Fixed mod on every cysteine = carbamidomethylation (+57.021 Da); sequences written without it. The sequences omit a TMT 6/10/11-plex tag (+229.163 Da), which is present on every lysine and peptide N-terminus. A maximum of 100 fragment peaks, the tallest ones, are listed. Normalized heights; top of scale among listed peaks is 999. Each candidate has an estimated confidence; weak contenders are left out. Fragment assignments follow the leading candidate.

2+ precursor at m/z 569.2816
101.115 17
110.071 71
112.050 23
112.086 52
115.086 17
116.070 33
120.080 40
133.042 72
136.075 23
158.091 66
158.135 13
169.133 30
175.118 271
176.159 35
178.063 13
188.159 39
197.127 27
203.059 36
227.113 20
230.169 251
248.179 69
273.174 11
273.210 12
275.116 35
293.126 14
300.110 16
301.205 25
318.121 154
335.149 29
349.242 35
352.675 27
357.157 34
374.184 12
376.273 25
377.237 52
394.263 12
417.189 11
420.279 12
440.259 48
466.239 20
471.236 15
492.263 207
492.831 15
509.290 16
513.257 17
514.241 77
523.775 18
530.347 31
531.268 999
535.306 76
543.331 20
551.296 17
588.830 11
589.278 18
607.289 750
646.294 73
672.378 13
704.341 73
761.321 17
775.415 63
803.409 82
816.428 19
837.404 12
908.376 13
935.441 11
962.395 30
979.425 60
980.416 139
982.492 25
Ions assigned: 175.118 is y(1), 335.149 is y(2), 531.268 is y(4), 646.294 is y(5), 761.321 is y(6), 377.237 is b(1), 492.263 is b(2), 607.289 is b(3), 704.341 is b(4), 803.409 is b(5), 158.091 is y(1)-NH3, 318.121 is y(2)-NH3, 417.189 is y(3)-NH3, 513.257 is y(4)-H2O, 514.241 is y(4)-NH3, 589.278 is b(3)-H2O, 349.242 is a(1), 775.415 is a(5), 169.133 is int(PV-CO), 197.127 is int(PV), 357.157 is int(PVC), 112.086 is Imm-R-NH3, 120.080 is Imm-F, 133.042 is Imm-C(cam), 230.169 is tag ion
Putative peptide: FDDPVCR [confident]
Error: -0.1 ppm
Matched intensity: 74%
Cleavages seen: 6 of 6
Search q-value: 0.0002
Observed mass: 1136.549 Da

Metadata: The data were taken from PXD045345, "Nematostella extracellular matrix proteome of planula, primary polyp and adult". The sample analysed here came from Nematostella vectensis. Sample conditions: material: decellularized mesoglea (extracellular matrix). Digest: trypsin. Instrument = Q Exactive.